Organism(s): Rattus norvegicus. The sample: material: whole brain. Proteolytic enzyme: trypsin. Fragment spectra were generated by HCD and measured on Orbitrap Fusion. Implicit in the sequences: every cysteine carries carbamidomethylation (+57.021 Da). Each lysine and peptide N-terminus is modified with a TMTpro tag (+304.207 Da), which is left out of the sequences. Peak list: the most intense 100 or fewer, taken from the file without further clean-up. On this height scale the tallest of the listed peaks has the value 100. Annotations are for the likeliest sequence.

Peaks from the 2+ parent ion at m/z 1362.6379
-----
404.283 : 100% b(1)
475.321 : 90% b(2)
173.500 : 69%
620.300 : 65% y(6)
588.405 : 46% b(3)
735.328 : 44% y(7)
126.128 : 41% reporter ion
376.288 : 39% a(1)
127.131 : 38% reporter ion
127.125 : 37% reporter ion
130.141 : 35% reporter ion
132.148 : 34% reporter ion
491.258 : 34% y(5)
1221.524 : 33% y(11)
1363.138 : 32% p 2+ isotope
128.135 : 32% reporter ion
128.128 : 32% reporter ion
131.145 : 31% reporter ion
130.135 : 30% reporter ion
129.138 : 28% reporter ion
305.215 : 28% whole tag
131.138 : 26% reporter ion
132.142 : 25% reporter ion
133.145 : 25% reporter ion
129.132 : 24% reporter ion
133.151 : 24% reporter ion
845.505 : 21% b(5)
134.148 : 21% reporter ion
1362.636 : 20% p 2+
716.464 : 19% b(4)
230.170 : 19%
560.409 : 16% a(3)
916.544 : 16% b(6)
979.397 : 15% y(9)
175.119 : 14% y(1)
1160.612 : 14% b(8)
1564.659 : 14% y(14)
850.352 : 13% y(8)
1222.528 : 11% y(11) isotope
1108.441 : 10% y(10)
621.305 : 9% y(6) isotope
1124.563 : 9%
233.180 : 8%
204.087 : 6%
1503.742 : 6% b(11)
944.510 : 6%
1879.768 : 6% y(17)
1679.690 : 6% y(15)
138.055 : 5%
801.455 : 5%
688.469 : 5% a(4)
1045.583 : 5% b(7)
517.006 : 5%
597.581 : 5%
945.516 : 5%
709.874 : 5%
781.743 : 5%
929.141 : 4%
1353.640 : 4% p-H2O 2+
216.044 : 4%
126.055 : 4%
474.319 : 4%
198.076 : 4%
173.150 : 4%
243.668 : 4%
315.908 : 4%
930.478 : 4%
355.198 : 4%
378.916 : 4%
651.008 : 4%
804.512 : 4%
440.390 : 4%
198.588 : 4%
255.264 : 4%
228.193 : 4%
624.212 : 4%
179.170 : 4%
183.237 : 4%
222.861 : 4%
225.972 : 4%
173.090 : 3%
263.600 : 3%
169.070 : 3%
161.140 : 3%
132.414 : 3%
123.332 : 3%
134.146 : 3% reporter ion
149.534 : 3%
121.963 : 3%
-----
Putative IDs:
#1 VAIQEAEDVEDLEEDDEGTSAR (99%)
PTMs: only the fixed ones
Mass error: +1.1 ppm
Share of listed intensity explained: 82%
From protein: La ribonucleoprotein domain family, member 6 (Predicted) (Larp6, A6J549)
Protein positions: 20-41
Observed mass: 2723.261 Da
Order not fixed by the main ion series: V9-D11, G18-A21